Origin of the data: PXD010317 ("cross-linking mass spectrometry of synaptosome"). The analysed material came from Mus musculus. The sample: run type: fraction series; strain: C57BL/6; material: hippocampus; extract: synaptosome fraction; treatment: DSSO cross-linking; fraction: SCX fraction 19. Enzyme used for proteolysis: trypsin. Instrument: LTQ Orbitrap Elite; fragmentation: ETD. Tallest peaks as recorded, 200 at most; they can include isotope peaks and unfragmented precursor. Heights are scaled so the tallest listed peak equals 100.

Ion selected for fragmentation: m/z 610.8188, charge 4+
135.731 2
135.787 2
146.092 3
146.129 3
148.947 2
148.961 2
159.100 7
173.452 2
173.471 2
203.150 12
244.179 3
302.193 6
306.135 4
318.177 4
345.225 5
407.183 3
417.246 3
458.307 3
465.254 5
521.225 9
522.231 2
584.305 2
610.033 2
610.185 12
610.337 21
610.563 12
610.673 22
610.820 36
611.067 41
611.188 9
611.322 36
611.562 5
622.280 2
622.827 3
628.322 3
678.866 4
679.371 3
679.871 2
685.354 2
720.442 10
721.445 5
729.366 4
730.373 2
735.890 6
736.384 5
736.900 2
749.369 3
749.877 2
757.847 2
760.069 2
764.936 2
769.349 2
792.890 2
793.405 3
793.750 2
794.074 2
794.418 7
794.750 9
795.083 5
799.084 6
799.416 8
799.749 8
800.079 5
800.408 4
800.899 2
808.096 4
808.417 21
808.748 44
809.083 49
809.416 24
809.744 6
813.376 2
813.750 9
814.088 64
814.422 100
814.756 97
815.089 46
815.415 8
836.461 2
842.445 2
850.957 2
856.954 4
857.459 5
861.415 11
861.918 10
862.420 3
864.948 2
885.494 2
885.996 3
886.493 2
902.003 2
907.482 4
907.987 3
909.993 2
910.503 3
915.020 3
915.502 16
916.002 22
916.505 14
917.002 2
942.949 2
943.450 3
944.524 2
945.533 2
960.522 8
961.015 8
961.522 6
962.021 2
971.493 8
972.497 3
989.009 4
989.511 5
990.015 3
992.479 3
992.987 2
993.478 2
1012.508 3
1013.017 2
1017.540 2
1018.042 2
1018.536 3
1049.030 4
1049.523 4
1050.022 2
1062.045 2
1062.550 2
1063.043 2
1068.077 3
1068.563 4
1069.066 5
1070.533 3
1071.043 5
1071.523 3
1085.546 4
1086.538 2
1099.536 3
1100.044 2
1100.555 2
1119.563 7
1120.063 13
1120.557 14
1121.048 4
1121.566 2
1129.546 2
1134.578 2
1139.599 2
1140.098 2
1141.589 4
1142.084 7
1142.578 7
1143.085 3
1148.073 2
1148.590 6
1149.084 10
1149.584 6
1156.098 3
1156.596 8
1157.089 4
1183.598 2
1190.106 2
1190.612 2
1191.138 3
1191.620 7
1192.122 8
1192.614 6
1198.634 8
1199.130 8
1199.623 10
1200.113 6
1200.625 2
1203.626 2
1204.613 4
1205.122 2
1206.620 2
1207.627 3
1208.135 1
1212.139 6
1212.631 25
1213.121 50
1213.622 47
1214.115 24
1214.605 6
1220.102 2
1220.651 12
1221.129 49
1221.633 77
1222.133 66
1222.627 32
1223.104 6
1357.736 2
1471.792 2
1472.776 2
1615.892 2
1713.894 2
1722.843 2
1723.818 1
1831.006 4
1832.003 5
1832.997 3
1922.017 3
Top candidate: QRYYTIENLDPSSHYVITLK
Confidence in the match: high
Modified residues: none | Monoisotopic mass: 2439.2434 Da | Error: +1.1 ppm | Bonds covered: 16 of 19 | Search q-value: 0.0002 | Protein's organism: Mus musculus | Residues the ladder does not order: L9-S12
Annotated peaks: c1+ (146.092); z2+ (244.179); c2+ (302.193); z3+ (345.225); z4+ (458.307); c3+ (465.254); prec++++ (610.820); prec++++ M+1 (611.067); prec++++ M+2 (611.322); c4+ (628.322); z12++ (678.866); z12++ M+1 (679.371); z12++ M+2 (679.871); z6+ (720.442); z6+H+ (721.445); c5+ (729.366); c5+ M+1 (730.373); z13++ (735.890); c12++ (749.369); c12++ M+1 (749.877); c13++ (792.890); prec+++ (814.088); prec+++ M+1 (814.422); prec+++ M+2 (814.756); prec+++ M+3 (815.089); c6+ (842.445); z15++ (856.954); z15++ M+1 (857.459); c14++ (861.415); c14++ M+1 (861.918); c14++ M+2 (862.420); z16++ (907.482); z16++ M+1 (907.987); c15++ (942.949); c15++ M+1 (943.450); z8+ (944.524); z8+H+ (945.533); c7+ (971.493); c7+ M+1 (972.497); z17++ (989.009); z17++ M+1 (989.511); z17++ M+2 (990.015); c16++ (992.479); c16++ M+1 (992.987); c17++ (1049.030); c17++ M+1 (1049.523); c17++ M+2 (1050.022); z18++ (1070.533); z18++ M+1 (1071.043); c8+ (1085.546); c18++ (1099.536); c18++ M+1 (1100.044); c18++ M+2 (1100.555); z19++ (1148.590); z19++ M+1 (1149.084); z19++ M+2 (1149.584); c19++ (1156.098); c19++ M+1 (1156.596); c19++ M+2 (1157.089); z12+H+ (1357.736); z15+H+ (1713.894)